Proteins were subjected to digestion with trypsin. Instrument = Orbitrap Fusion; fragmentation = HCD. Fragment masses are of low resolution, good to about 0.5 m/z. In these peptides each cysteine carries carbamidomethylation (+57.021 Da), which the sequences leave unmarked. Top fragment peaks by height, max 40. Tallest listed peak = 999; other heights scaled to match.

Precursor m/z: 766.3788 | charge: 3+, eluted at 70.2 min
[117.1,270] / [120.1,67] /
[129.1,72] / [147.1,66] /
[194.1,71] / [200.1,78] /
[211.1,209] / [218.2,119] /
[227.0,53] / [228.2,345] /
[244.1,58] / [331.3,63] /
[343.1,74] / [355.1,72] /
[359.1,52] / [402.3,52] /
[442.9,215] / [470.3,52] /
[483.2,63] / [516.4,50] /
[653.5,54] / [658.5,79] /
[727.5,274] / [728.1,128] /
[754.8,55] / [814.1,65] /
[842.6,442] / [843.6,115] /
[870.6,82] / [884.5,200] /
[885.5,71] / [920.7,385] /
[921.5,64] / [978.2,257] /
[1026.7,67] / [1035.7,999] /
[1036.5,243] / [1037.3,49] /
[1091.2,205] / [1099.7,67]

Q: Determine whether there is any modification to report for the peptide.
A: No, none to report.

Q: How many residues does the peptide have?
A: Peptide length = 20 residues.

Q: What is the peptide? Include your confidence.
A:
1. VQDDGVGFRYEFPEQQALAK 0.99

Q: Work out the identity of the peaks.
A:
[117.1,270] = n/a / [120.1,67] = imm F /
[129.1,72] = y1-H2O / [147.1,66] = y1 /
[194.1,71] = n/a / [200.1,78] = n/a /
[211.1,209] = b2-NH3 / [218.2,119] = y2 /
[227.0,53] = n/a / [228.2,345] = b2 /
[244.1,58] = n/a / [331.3,63] = y3 /
[343.1,74] = b3 / [355.1,72] = n/a /
[359.1,52] = n/a / [402.3,52] = y4 /
[442.9,215] = y8++ / [470.3,52] = n/a /
[483.2,63] = n/a / [516.4,50] = y9++ /
[653.5,54] = y11-H2O++ / [658.5,79] = y6 /
[727.5,274] = y19-H2O+++ / [728.1,128] = n/a /
[754.8,55] = n/a / [814.1,65] = y13++ /
[842.6,442] = y14++ / [843.6,115] = n/a /
[870.6,82] = n/a / [884.5,200] = y8 /
[885.5,71] = y8 13C / [920.7,385] = y16++ /
[921.5,64] = n/a / [978.2,257] = y17++ /
[1026.7,67] = y18-H2O++ / [1035.7,999] = y18++ /
[1036.5,243] = n/a / [1037.3,49] = n/a /
[1091.2,205] = n/a / [1099.7,67] = y19++